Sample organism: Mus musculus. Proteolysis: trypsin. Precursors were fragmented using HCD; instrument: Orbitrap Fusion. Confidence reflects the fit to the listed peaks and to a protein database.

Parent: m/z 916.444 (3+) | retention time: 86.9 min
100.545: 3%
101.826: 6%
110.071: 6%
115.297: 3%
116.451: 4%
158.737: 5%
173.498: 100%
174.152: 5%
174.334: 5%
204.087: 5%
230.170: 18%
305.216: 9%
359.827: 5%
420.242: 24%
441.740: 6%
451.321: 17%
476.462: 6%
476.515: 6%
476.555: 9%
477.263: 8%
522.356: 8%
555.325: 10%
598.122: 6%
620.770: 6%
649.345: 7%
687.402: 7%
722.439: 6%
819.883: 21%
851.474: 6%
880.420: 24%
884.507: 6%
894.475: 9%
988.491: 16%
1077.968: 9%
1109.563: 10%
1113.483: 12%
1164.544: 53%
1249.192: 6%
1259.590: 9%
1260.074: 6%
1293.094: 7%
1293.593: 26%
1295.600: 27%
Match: [+304.2071]-DGPLGEDSERYDEEEEAAK[+304.2071]
Match probability: 0.99
PTMs: a TMTpro tag on the N-terminus and a TMTpro tag on K19; Elemental formula: C103[13C]14H181N25[15N]4O46; Matched intensity: 42%; Bond coverage: 10 of 18; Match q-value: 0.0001; Taxon: Mus musculus; Stretches of unproven order: P3-L4, G5-D7, S8-D12
Marked peaks: [(1164.544, "y_18²⁺"), (880.420, "y_12²⁺"), (420.242, "b_1"), (819.883, "b_12²⁺"), (451.321, "y_1"), (988.491, "b_7"), (1113.483, "b_17²⁺"), (1109.563, "y_7"), (305.216, "intact tag"), (1077.968, "b_16²⁺"), (477.263, "b_2"), (522.356, "y_2"), (687.402, "b_4"), (851.474, "y_5"), (722.439, "y_4")]